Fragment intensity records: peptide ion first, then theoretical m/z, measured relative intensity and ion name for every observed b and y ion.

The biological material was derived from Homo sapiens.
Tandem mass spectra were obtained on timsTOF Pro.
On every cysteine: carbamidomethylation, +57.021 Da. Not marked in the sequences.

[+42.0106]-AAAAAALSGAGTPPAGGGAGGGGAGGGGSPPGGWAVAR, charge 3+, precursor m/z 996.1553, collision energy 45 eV
256.13 44 b3
327.17 41 b4
398.20 67 b5
455.75 50 y9++
469.24 100 b6
582.32 84 b7
659.36 28 y6
669.36 74 b8
705.85 43 y17++
797.42 46 b10
854.44 61 b11
910.49 58 y9
955.48 20 b12
967.96 56 y25++
997.52 62 y10
1016.49 58 y26++
1054.54 78 y11
1067.01 58 y27++
1168.59 14 y13
1225.61 7 y14

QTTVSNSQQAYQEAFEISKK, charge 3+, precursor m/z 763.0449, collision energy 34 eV
331.16 31 b3
362.24 28 y3
430.23 31 b4
475.32 34 y4
476.26 41 y8++
517.26 34 b5
604.37 61 y5
621.82 76 y10++
631.30 30 b6
657.34 67 y11++
718.34 33 b7
721.37 65 y12++
751.43 100 y6
785.40 66 y13++
822.47 58 y7
828.92 44 y14++
846.40 20 b8
885.94 37 y15++
929.45 94 y16++
951.51 28 y8
978.99 29 y17++
1029.51 53 y18++
1045.49 46 b10
1079.57 19 y9
1080.03 58 y19++
1242.64 36 y10
1313.67 34 y11
1441.73 21 y12

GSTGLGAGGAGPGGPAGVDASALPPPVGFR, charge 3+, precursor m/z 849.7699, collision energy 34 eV
303.13 50 b4
416.21 54 b5
473.24 56 b6
544.27 69 b7
601.29 88 b8
663.36 63 y13++
672.38 12 y6
729.35 47 b10
769.44 69 y7
786.37 100 b11
883.43 54 b12
909.98 47 y20++
953.56 57 y9
997.47 25 b14
1040.59 39 y10
1123.09 39 y26++
1222.58 37 b17

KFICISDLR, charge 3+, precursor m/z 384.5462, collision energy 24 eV
288.20 52 y2
403.23 100 y3
490.26 86 y4
549.29 28 b4
603.35 46 y5

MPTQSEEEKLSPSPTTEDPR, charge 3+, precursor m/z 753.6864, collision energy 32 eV
272.17 56 y2
408.20 84 y7++
458.21 49 b4
500.24 75 y9++
516.24 60 y4
543.76 60 y10++
587.28 41 b10++
617.29 79 y5
630.79 60 b11++
674.28 42 b6
718.34 89 y6
722.83 100 b13++
803.32 50 b7
815.39 35 y7
902.42 45 y8
932.37 74 b8
994.44 87 b18++
999.47 33 y9
1015.98 8 y18++
1060.46 74 b9
1064.51 19 y19++
1086.51 8 y10
1173.55 21 b10

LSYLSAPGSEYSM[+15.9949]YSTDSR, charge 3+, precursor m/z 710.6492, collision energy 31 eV
262.15 48 y2
364.19 51 b3
477.27 29 b4
478.23 57 y4
481.70 7 y8++
563.23 42 y9++
564.30 50 b5
565.26 70 y5
635.34 43 b6
728.32 24 y6
748.30 100 y13++
783.82 56 y14++
827.34 34 y15++
875.36 38 y7
876.45 45 b9
962.39 30 y8
965.41 15 y17++
1005.49 34 b10
1125.45 49 y9
1254.49 40 y10
1341.53 18 y11

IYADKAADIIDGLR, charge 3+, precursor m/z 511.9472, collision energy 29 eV
345.22 80 y3
460.25 50 y4
463.22 28 b4
536.31 100 y10++
573.34 83 y5
591.31 50 b5
593.82 54 y11++
629.34 93 y12++
662.35 43 b6
686.42 27 y6
710.88 72 y13++
801.45 53 y7
848.41 69 b8
872.48 40 y8
943.52 39 y9
961.50 26 b9